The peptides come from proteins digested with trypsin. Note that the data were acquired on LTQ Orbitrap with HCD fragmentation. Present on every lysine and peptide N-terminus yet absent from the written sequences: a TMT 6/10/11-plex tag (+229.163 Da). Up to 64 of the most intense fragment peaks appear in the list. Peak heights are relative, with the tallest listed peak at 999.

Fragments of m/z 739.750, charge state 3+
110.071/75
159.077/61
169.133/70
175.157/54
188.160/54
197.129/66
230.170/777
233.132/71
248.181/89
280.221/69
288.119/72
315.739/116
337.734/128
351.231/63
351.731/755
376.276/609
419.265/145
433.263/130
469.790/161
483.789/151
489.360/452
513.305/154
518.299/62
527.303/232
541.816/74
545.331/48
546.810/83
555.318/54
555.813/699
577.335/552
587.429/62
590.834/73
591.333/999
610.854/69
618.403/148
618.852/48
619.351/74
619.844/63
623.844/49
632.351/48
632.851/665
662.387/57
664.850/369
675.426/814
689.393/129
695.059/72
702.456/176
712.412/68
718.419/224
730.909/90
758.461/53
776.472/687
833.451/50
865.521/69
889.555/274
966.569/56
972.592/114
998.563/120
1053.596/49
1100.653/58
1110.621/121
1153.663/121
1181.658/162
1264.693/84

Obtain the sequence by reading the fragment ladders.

The precursor at m/z 739.750 with charge 3+ has a neutral mass of 2216.228 Da.

y-ion series, C-terminus onward, starting at 19.018 (water plus a proton):
y1 376.276: +357.258 = K(+229.16)
y2 489.360: +113.084 = L/I
y3 618.403: +129.043 = E
y4 675.426: +57.023 = G
y5 776.472: +101.046 = T
y6 889.555: +113.083 = L/I
Delta mass, final y ion to intact peptide (MH+): 1327.68 = an unresolved gap

b series (read from the N-terminus; start 1.007, a proton):
b1 587.429: +586.422 = K(+229.16) with the terminal +229.16
b2 702.456: +115.027 = D
b3 865.521: +163.065 = Y
b4 966.569: +101.048 = T
b5 1053.596: +87.027 = S
b6 1110.621: +57.025 = G
b7 1181.658: +71.037 = A

Across the two ladders, b 1181.658 to the complement of y 889.555: 147.03 = M(+15.99)

The match is the peptide KDYTSGAM(ox)LTGELK. Its calculated mass is 2216.233 Da. The ladders do not distinguish L from I.

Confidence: high
Peaks accounted for: 591.33 (b7(2+)), 675.43 (y4), 230.17 (tag ion), 351.73 (b2(2+)), 555.81 (b6(2+)), 776.47 (y5), 376.28 (y1), 489.36 (y2), 664.85 (b8(2+)), 889.56 (y6), 527.30 (b5(2+)), 718.42 (prec-CH4SO(3+)), 702.46 (b2), 1181.66 (b7), 483.79 (b4(2+)), 618.40 (y3), 433.26 (b3(2+)), 1110.62 (b6), 1153.66 (a7), 972.59 (y7-CH4SO), 1264.69 (b8-CH4SO), 546.81 (b6-H2O(2+)), 288.12 (TGE internal), 865.52 (b3), 518.30 (b5-H2O(2+)), 587.43 (b1), 159.08 (TG internal), 1100.65 (y9-CH4SO), 966.57 (b4), 758.46 (y5-H2O), 1053.60 (b5)